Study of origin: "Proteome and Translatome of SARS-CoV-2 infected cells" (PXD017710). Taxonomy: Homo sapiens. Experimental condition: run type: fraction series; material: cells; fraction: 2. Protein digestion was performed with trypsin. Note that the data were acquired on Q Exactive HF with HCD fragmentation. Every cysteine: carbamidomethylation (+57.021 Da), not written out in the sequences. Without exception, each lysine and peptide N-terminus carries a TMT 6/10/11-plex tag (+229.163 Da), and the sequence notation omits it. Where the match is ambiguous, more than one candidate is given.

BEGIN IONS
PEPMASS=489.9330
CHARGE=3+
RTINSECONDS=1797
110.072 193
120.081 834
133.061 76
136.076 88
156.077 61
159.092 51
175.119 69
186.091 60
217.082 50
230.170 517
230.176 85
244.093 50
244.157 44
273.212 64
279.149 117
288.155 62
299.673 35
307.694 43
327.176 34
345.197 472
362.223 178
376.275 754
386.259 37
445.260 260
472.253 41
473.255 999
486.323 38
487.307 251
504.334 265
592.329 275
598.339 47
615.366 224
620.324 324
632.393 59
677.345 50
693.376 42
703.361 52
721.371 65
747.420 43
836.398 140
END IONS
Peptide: DQFTDQQK
Posterior probability: 0.99
Elemental formula: C58[13C]8H104N14[15N]2O21
Calculated monoisotopic mass: 1466.7771 Da
Error: +0.0 ppm
Bonds covered: 7 of 7
Species: Homo sapiens
Order not shown by the fragments: none
Fragment assignments:
m/z 120.081: F immonium
m/z 217.082: internal TD
m/z 230.170: whole tag
m/z 244.093: internal DQ
m/z 244.157: y2-17^2+
m/z 345.197: b1
m/z 376.275: y1
m/z 445.260: a2
m/z 473.255: b2
m/z 486.323: y2-18
m/z 487.307: y2-17
m/z 504.334: y2
m/z 592.329: a3
m/z 615.366: y3-17
m/z 620.324: b3
m/z 632.393: y3
m/z 693.376: a4
m/z 703.361: b4-18
m/z 721.371: b4
m/z 747.420: y4
m/z 836.398: b5